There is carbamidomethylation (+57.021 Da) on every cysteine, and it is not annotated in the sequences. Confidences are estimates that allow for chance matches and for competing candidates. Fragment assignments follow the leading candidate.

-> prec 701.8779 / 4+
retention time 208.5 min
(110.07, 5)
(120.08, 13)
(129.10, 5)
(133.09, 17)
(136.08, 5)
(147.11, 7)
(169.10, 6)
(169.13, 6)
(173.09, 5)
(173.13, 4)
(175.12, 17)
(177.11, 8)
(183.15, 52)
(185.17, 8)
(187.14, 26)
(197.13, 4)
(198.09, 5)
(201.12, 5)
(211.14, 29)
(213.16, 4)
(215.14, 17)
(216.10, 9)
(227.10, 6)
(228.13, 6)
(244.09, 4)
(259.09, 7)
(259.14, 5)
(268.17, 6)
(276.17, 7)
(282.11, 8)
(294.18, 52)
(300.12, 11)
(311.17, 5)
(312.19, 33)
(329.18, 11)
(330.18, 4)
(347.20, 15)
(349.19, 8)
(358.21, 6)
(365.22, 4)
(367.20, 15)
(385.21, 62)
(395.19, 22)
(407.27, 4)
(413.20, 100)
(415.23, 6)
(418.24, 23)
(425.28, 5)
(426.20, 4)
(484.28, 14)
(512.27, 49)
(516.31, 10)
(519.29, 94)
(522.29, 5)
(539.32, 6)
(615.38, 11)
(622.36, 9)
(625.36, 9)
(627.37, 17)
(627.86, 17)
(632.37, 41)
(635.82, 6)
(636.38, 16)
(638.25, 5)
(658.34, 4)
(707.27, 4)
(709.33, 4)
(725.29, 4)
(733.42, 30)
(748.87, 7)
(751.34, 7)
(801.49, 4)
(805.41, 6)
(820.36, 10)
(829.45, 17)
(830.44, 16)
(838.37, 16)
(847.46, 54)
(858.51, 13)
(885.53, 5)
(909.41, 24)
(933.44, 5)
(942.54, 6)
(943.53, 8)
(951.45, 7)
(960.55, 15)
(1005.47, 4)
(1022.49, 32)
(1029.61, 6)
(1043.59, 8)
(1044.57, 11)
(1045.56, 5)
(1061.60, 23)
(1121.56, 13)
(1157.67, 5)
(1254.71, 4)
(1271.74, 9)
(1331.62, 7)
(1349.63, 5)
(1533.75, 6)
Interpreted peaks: 175.12 (y_1), 276.17 (y_2), 347.20 (y_3), 418.24 (y_4), 519.29 (y_5), 632.37 (y_6), 733.42 (y_7), 847.46 (y_8), 960.55 (y_9), 1061.60 (y_10), 1271.74 (y_12), 829.45 (y_16++), 300.12 (b_3), 413.20 (b_4), 512.27 (b_5), 625.36 (b_6), 1349.63 (b_13), 1533.75 (b_15), 259.14 (y_2-NH3), 330.18 (y_3-NH3), 358.21 (y_7-H2O++), 830.44 (y_8-NH3), 415.23 (y_8-H2O++), 942.54 (y_9-H2O), 943.53 (y_9-NH3), 1043.59 (y_10-H2O), 1044.57 (y_10-NH3), 522.29 (y_10-H2O++), 1254.71 (y_12-NH3), 627.37 (y_12-H2O++), 627.86 (y_12-NH3++), 282.11 (b_3-H2O), 395.19 (b_4-H2O), 1331.62 (b_13-H2O), 385.21 (a_4), 484.28 (a_5), 169.10 (int. AP), 173.09 (int. TA), 173.13 (int. SL-CO), 183.15 (int. PI-CO), 185.17 (int. LV-CO), 187.14 (int. TL-CO), 197.13 (int. TL-H2O), 198.09 (int. NT-H2O), 201.12 (int. SL), 211.14 (int. PI), 213.16 (int. LV), 215.14 (int. TL), 216.10 (int. NT), 228.13 (int. LN), 294.18 (int. PIT-H2O), 311.17 (int. TLN-H2O), 312.19 (int. PIT), 329.18 (int. TLN), 425.28 (int. PITL), 539.32 (int. PITLN), 110.07 (imm H)
Candidate sequences:
* (pyro)-QSTLVIAEHANDSLAPITLNTITAATR (prob. 0.99)
Mods: cyclisation to pyroglutamate on the N-terminus
Backbone bonds with an ion: 17 of 26
Protein: Electron transfer flavoprotein subunit alpha, mitochondrial (ETFA, P13804)
Position in protein: 20-46
Taxon: Homo sapiens
Order not shown by the fragments: Q1-T3, A7-N11, D12-S13, L14-A15, P16-I17

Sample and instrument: Biological source: Homo sapiens. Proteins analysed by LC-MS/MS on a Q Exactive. Conditions of this sample: method: Q Exactive, LC-MS/MS. The spectra were recorded with HCD fragmentation.